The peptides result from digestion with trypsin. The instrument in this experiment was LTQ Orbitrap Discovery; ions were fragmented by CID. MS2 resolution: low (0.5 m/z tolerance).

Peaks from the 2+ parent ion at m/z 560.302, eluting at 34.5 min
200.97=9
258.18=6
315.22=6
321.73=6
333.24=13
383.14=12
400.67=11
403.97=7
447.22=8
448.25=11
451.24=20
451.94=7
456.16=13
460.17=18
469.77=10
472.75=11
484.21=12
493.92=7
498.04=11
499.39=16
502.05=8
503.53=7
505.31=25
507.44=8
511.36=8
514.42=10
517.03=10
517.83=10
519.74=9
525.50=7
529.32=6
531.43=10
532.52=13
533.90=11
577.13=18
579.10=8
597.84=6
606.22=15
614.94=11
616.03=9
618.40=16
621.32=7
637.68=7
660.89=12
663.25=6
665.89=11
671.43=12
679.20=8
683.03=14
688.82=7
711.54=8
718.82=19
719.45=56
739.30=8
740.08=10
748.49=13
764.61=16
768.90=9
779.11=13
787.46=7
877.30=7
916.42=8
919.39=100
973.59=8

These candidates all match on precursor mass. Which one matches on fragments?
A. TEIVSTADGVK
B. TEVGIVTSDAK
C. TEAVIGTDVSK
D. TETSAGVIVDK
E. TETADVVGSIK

(C)
Matched b and y ions: 1 for A, 3 for B, 7 for C, 2 for D and 4 for E.

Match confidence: good
Labelled peaks: y3-H2O = 315.22, y3 = 333.24, b4-H2O = 383.14, y4 = 448.25, b5 = 514.42, y6 = 606.22, y7 = 719.45, b8 = 787.46, b10 = 973.59